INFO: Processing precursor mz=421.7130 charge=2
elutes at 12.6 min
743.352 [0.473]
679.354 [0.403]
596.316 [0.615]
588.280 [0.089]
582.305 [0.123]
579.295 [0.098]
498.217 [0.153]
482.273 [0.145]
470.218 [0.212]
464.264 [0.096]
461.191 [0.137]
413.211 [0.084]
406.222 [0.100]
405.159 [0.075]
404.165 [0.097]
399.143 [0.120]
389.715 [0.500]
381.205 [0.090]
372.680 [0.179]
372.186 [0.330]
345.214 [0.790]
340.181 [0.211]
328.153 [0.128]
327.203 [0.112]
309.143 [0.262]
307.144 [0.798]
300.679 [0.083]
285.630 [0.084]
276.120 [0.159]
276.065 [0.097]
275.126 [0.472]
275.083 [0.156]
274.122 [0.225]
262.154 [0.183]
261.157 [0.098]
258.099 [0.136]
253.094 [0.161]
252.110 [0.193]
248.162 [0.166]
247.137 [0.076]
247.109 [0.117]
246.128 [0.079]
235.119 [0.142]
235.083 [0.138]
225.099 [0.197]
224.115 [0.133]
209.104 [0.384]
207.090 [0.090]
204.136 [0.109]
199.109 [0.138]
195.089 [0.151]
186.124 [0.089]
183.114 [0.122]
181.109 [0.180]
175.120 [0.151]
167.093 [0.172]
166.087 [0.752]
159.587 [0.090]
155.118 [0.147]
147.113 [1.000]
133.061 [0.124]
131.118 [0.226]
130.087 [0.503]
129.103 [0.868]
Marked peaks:
y(1) 147.113
y(2) 248.162
y(3) 345.214
y(4) 482.273
y(5) 596.316
y(6) 743.352
b(2) 247.109
b(4) 498.217
y(1)-H2O 129.103
y(1)-NH3 130.087
y(3)-H2O 327.203
y(4)-H2O 464.264
y(5)-NH3 579.295
y(6)-CH4SO 679.354
b(2)-CH4SO 183.114
a(4) 470.218
prec-CH4SO^2 389.715
internal-M(ox)NH 399.143
Ranked matches:
- VM(ox)NHPTK, very strong, 99%
Modifications: oxidation on M2 | Theoretical neutral mass: 841.4116 Da | Observed mass: 841.411 Da | Residues the ladder does not order: none

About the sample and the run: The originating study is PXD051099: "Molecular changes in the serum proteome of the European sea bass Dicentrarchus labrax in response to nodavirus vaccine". The sample under study is from Dicentrarchus labrax. Recorded for this sample: material: blood serum. Enzyme used for proteolysis: trypsin. The experiment used Orbitrap Exploris 480 as its mass spectrometer.